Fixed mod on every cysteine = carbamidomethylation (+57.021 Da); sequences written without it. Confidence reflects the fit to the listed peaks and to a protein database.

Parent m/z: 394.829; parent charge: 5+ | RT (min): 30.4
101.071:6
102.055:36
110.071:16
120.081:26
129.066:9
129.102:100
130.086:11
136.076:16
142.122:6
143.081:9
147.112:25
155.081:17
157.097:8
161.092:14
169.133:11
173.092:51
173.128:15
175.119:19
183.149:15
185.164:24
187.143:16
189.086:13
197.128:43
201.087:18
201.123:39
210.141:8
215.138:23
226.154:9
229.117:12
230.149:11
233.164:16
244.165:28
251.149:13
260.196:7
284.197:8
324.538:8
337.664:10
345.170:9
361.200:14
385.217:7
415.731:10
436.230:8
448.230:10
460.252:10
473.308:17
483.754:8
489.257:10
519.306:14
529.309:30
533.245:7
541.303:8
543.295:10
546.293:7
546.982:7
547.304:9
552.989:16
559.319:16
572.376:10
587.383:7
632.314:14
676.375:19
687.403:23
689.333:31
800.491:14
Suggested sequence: AEITSSN(+0.98)KKPILDVTKPK (prob. 0.99)
PTMs: deamidation on N7; Calculated monoisotopic mass: 1969.1096 Da; Share of listed intensity explained: 35%; Protein: Leucine zipper transcription factor-like protein 1 (LZTFL1, Q9NQ48); Protein positions: 120-137
Explained peaks:
- 102.055: Imm-E
- 129.102: y1-H2O
- 130.086: y1-NH3
- 147.112: y1
- 173.092: a2
- 201.087: b2
- 226.154: y2-H2O
- 244.165: y2
- 473.308: y4
- 519.306: y14(3+)
- 552.989: y15(3+)
- 572.376: y5
- 687.403: y6
- 800.491: y7

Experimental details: The sample originates from Homo sapiens. Experimental condition: material: ejaculated spermatozoa. Proteolytic enzyme: trypsin. Method used for fragmentation: HCD.